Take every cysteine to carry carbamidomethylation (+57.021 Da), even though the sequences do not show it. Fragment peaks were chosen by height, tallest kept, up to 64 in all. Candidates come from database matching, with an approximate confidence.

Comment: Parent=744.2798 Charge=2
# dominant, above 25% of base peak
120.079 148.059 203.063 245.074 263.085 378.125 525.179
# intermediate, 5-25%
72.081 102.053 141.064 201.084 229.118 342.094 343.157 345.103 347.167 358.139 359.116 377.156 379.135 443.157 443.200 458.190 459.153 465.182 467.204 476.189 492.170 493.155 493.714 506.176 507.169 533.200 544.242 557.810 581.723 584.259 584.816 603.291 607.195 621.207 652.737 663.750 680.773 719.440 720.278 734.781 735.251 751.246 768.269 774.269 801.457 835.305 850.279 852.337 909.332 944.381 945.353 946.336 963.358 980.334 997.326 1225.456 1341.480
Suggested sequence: IDGGDFDDQFDDE
Estimated confidence: 0.99
Mods: none; Elemental formula: C62H82N14O29; Intensity explained: 48%; Cleavages seen: 7 of 12; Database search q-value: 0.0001; Protein match: Large ribosomal subunit protein uL11 (rplK, I3R886); Location: 147-159; Species: Haloferax mediterranei
What each peak is:
imm. E 102.053
imm. F 120.079
y1 148.059
b2 229.118
y2-18 245.074
y2 263.085
b4 343.157
internal-DGGD 345.103
internal-DDQ 359.116
internal-DFD 378.125
internal-DFDD 493.155
y4-18 507.169
y4 525.179
b7 720.278
y6 768.269
b8 835.305
b9-18 945.353
b9-17 946.336
b9 963.358
b11 1225.456

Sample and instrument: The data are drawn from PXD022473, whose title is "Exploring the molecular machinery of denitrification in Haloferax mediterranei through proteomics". Biological source: Haloferax mediterranei ATCC 33500. Sample details: strain: R-4 (ATCC 33500); material: membrane fraction (detergent micelles); genotype: wild type; treatment: anaerobic with 50 mM nitrate (denitrifying); time: 6 days anaerobic incubation; medium: 20% salt water with 0.5% yeast extract; extract: Triton X-100 solubilised membrane proteins; method: reversed-phase peptide LC, positive ESI QTOF, Auto MS/MS. The digest was prepared with trypsin. Dissociation method: CID.